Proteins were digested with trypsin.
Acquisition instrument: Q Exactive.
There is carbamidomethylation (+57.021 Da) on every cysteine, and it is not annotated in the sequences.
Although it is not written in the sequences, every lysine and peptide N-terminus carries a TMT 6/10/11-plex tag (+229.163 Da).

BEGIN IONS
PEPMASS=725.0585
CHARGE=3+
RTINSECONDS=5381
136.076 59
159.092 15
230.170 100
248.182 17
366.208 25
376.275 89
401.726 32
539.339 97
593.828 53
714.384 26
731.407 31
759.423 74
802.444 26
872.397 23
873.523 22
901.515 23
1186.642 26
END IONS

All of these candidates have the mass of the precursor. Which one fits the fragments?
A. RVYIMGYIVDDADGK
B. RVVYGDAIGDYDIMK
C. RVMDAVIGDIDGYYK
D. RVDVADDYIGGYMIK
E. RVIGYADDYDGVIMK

C = RVMDAVIGDIDGYYK. Looking at matched b and y ions, we get 1 for A, 1 for B, 10 for C, 1 for D and 1 for E.

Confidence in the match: confident, 99%
Ion assignments: imm Y 136.076, whole tag 230.170, b4 2+ 366.208, y1 376.275, b5 2+ 401.726, y2 539.339, b9 2+ 593.828, b4-NH3 714.384, b4 731.407, y4 759.423, b5 802.444, a6 873.523, b6 901.515, b9 1186.642